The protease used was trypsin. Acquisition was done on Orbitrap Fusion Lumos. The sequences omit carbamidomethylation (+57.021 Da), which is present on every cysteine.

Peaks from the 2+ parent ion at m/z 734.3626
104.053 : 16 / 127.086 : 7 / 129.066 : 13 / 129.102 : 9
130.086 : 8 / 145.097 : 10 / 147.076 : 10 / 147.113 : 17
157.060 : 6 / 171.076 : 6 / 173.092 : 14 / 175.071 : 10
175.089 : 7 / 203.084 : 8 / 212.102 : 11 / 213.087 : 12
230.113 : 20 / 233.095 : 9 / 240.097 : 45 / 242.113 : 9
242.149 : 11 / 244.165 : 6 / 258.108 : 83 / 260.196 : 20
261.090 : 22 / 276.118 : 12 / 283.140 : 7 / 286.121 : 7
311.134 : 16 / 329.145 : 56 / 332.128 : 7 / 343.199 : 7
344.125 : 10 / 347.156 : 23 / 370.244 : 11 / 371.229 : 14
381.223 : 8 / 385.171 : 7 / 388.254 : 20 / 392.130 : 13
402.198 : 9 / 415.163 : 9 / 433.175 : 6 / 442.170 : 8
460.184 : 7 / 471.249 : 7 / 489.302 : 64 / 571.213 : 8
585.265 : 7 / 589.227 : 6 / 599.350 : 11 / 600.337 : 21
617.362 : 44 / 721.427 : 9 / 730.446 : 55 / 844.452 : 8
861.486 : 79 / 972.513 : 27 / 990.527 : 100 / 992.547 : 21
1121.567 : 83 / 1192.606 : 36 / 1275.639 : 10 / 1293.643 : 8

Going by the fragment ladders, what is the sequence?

The 2+ precursor at m/z 734.3626 corresponds to a neutral mass of 1466.711 Da.

y series from the C-terminal end, starting value H2O + H+ (19.018):
y1 147.113: +128.095 = K
y2 260.196: +113.083 = L/I
y3 388.254: +128.058 = Q
y4 489.302: +101.048 = T
y5 617.362: +128.060 = Q
y6 730.446: +113.084 = L/I
y7 861.486: +131.040 = M
y8 990.527: +129.041 = E
y9 1121.567: +131.040 = M
y10 1192.606: +71.039 = A
y11 1293.643: +101.037 = T
The last y ion falls 174.07 short of MH+, which corresponds to possibly S + S

From a start of one proton (1.007), the b ions read from the N-terminal end:
b2 175.071: +174.064 = possibly S + S
b3 276.118: +101.047 = T
b4 347.156: +71.038 = A

These steps get as far as [174.064]TAMEMLQTQLK, leaving the gaps open. Mass does not tell L from I, so L stands for either.

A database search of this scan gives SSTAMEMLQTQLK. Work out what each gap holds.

Gap 174.064 -> SS (174.064)
The peptide's calculated mass is 1466.711 Da.

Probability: 0.99
Peak annotations: 104.053 immonium M, 129.102 y1-18, 130.086 y1-17, 145.097 internal TA-28, 147.076 a2, 147.113 y1, 157.060 b2-18, 173.092 internal TA, 175.071 b2, 175.089 internal AM-28, 203.084 internal AM, 212.102 internal QT-18, 230.113 internal QT, 233.095 internal ME-28, 242.149 internal LQ, 258.108 b3-18, 260.196 y2, 261.090 internal ME, 276.118 b3, 329.145 b4-18, 332.128 internal AME, 343.199 internal LQT, 347.156 b4, 370.244 y3-18, 371.229 y3-17, 388.254 y3, 392.130 internal MEM, 433.175 internal TAME, 460.184 b5-18, 489.302 y4, 589.227 b6-18, 599.350 y5-18, 600.337 y5-17, 617.362 y5, 730.446 y6, 844.452 y7-17, 861.486 y7, 972.513 y8-18, 990.527 y8, 1121.567 y9, 1192.606 y10, 1275.639 y11-18, 1293.643 y11